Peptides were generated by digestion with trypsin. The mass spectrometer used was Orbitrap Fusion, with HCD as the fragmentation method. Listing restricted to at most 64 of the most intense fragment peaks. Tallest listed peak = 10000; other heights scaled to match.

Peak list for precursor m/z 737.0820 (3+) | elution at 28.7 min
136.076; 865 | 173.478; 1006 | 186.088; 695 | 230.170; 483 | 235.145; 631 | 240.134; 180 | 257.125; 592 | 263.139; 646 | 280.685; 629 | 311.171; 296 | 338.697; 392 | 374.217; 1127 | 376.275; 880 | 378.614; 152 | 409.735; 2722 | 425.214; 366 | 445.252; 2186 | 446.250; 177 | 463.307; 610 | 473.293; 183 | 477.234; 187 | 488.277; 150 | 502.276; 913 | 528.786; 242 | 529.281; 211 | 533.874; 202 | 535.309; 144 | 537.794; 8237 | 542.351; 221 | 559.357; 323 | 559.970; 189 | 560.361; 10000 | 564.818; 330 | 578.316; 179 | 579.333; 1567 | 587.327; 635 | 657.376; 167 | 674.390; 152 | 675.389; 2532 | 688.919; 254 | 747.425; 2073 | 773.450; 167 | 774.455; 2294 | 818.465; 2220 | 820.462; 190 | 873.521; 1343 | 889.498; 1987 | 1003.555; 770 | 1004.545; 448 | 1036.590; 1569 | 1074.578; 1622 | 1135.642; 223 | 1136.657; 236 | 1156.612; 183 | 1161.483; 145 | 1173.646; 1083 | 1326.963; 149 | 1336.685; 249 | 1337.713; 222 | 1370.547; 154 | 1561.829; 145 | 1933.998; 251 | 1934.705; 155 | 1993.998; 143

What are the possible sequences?
* [TMT6plex]-TFTPAAANAVYVVDPSK[TMT6plex]: 99%

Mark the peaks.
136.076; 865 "Y immonium" | 173.478; 1006 "?" | 186.088; 695 "int. AN" | 230.170; 483 "cleaved tag" | 235.145; 631 "int. VY-28" | 240.134; 180 "int. PAA" | 257.125; 592 "int. AAN" | 263.139; 646 "int. VY" | 280.685; 629 "y3(2+)" | 311.171; 296 "int. PAAA" | 338.697; 392 "?" | 374.217; 1127 "?" | 376.275; 880 "y1" | 378.614; 152 "?" | 409.735; 2722 "?" | 425.214; 366 "int. PAAAN" | 445.252; 2186 "?" | 446.250; 177 "?" | 463.307; 610 "y2" | 473.293; 183 "?" | 477.234; 187 "int. YVVD" | 488.277; 150 "?" | 502.276; 913 "?" | 528.786; 242 "?" | 529.281; 211 "?" | 533.874; 202 "?" | 535.309; 144 "?" | 537.794; 8237 "?" | 542.351; 221 "y3-18" | 559.357; 323 "?" | 559.970; 189 "?" | 560.361; 10000 "y3" | 564.818; 330 "?" | 578.316; 179 "?" | 579.333; 1567 "b3" | 587.327; 635 "?" | 657.376; 167 "y4-18" | 674.390; 152 "?" | 675.389; 2532 "y4" | 688.919; 254 "?" | 747.425; 2073 "b5" | 773.450; 167 "?" | 774.455; 2294 "y5" | 818.465; 2220 "b6" | 820.462; 190 "?" | 873.521; 1343 "y6" | 889.498; 1987 "b7" | 1003.555; 770 "?" | 1004.545; 448 "?" | 1036.590; 1569 "y7" | 1074.578; 1622 "b9" | 1135.642; 223 "y8" | 1136.657; 236 "?" | 1156.612; 183 "b10-17" | 1161.483; 145 "?" | 1173.646; 1083 "b10" | 1326.963; 149 "?" | 1336.685; 249 "?" | 1337.713; 222 "?" | 1370.547; 154 "?" | 1561.829; 145 "?" | 1933.998; 251 "?" | 1934.705; 155 "?" | 1993.998; 143 "?"

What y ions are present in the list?
y1, y2, y3, y4, y5, y6, y7 and y8.

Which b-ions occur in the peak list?
b3, b5, b6, b7, b9 and b10.

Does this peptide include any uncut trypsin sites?
Zero.